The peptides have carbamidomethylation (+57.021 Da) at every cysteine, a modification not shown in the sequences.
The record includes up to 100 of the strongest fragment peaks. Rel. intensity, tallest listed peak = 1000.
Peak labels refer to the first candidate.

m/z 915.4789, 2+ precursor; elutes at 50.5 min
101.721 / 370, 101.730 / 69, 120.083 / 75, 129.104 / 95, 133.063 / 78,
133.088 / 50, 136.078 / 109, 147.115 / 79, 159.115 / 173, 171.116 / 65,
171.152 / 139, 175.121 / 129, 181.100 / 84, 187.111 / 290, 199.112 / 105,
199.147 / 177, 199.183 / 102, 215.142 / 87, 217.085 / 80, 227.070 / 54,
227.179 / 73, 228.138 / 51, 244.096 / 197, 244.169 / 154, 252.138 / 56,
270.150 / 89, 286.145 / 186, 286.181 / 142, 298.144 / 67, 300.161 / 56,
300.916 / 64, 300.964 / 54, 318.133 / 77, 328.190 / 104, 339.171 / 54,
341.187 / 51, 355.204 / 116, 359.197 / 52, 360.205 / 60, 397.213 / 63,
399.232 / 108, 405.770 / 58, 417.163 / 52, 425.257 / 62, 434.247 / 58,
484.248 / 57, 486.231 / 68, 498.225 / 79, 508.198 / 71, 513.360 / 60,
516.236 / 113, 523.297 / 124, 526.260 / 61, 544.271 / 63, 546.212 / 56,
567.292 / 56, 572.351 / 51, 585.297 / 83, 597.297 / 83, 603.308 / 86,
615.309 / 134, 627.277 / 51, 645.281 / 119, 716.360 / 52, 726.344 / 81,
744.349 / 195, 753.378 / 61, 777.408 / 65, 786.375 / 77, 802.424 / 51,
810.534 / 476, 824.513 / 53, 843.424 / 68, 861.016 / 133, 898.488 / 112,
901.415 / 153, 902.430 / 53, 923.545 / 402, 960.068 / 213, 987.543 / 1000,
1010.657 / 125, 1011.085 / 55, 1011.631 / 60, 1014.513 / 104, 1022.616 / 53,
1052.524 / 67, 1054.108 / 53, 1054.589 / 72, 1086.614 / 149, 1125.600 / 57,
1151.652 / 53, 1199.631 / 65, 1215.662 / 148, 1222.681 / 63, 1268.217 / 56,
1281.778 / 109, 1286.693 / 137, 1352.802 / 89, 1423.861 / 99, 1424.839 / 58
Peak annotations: y1 +R at 175.121, y7 at 777.408, y9 +PL at 987.543, y10 +V at 1086.614, y11 +E at 1215.662, y12 +A at 1286.693, b2 +VV at 199.147, b3 +E at 328.190, b5 +SE at 544.271, b6 +A at 615.309, b7 +E at 744.349, b8 +V at 843.424, y9-CH4SO at 923.545, y10-CH4SO at 1022.616, y11-CH4SO at 1151.652, b4-H2O at 397.213, b5-H2O at 526.260, b6-H2O at 597.297, b7-H2O at 726.344, a2 at 171.152, a7 at 716.360, int AEV at 300.161
Best candidate: VVESEAEVPLAM(+15.99)AEALR (strong)
PTMs: oxidation on M12; Chemical formula: C78H132N20O28S; Calculated mass: 1828.9241 Da; Precursor mass error: +10.5 ppm; Intensity explained: 31%; Protein match: Flotillin-like protein FloA (yqfA, A0A1D2LVS8); Species: Brochothrix thermosphacta; Order taken from the database: S4-E5, P9-L10, A11-L16

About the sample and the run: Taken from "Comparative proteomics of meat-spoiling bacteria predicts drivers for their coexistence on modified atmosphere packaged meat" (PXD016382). Recorded for this sample: material: bacterial cells; medium: meat simulation medium; time: exponential growth phase. Proteins were proteolysed with trypsin. Instrument: Q Exactive HF-X (fragmentation by HCD).